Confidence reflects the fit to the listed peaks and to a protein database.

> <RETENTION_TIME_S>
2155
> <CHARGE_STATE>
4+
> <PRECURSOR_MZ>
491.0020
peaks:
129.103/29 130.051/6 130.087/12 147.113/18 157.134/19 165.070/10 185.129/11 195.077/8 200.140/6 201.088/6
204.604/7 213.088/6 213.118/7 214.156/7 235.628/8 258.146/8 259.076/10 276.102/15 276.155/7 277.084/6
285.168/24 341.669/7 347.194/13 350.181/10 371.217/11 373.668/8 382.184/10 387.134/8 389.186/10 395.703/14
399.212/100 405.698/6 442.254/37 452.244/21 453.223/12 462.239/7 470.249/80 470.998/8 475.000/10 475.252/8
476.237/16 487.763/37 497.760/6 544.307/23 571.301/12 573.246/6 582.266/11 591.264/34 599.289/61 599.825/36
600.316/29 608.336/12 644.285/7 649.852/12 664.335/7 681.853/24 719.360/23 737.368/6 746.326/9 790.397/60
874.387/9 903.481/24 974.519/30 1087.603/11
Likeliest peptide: RQNAEM[+15.9949]QLAIAKDEAEK
Conf.: 0.99
PTMs: oxidation on M6
Calculated mass: 1959.9684 Da
Error: +5.3 ppm
Backbone bonds with an ion: 15 of 16
Protein: Stromal interaction molecule 2 (STIM2, Q9P246)
Position in protein: 370-386
Residues the ladder does not order: R1-Q2
Peak identities: y1 147.11, y2 276.16, y3 347.19, y4 476.24, y5 591.26, y6 719.36, y7 790.40, y7 2+ 395.70, y8 903.48, y8 2+ 452.24, y9 974.52, y9 2+ 487.76, y10 1087.60, y10 2+ 544.31, y11 2+ 608.34, y12 2+ 681.85, b2 285.17, b3 399.21, b4 470.25, b4 2+ 235.63, b5 599.29, b6 746.33, b6 2+ 373.67, b7 874.39, y1-H2O 129.10, y1-NH3 130.09, y2-H2O 258.15, y11-NH3 2+ 599.83, y12-CH4SO 2+ 649.85, y13-H2O 2+ 737.37, b3-NH3 382.18, b4-NH3 453.22, b5-NH3 582.27, a3 371.22, a4 442.25, a5 571.30, precursor-CH4SO 4+ 475.00, LA-CO internal 157.13, LA internal 185.13, AK internal 200.14, AE internal 201.09, EM[+15.9949]-H2O internal 259.08, M[+15.9949]Q internal 276.10, EM[+15.9949] internal 277.08, M[+15.9949]QL internal 389.19, precursor-CH4SO 4+ isotope 475.25

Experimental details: The sample was prepared from Homo sapiens. The protease used was trypsin. Ion dissociation was performed by HCD.